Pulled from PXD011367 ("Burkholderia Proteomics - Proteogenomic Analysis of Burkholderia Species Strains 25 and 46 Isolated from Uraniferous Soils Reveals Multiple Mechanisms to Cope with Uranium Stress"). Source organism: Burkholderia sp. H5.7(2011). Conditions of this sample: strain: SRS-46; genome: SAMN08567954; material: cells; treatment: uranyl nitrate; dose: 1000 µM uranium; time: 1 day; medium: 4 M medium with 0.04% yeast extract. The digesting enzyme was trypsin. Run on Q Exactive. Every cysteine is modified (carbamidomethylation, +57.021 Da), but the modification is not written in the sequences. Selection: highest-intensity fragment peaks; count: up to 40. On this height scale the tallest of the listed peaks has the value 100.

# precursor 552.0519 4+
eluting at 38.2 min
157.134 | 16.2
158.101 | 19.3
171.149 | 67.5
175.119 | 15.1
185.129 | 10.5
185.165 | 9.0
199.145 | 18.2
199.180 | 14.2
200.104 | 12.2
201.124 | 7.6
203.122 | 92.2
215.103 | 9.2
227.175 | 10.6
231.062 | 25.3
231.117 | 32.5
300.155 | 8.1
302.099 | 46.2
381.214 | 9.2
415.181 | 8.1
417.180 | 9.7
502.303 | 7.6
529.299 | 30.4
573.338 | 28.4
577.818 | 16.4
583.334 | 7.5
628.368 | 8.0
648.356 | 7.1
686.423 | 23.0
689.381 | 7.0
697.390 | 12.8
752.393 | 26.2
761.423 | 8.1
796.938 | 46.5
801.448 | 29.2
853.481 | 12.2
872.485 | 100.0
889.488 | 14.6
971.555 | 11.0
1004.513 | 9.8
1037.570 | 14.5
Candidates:
- VVDDAIAQVEKSGEAAKIYAK, probability 90%
Formula: C97H161N25O33
Error: +4.4 ppm
Matched intensity: 31%
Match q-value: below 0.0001
Measured neutral mass: 2204.178 Da
Stretches of unproven order: D3-A5, V9-E10, S12-I18, Y19-K21
Labelled peaks: 171.149 [a2]; 199.145 [b2]; 201.124 [y2-NH3]; 300.155 [internal DAI]; 302.099 [internal DDA]; 381.214 [y3]; 415.181 [internal DDAI]; 583.334 [y11 2+]; 697.390 [y13 2+]; 761.423 [y14 2+]; 796.938 [y15 2+]; 853.481 [y16 2+]; 1037.570 [y10]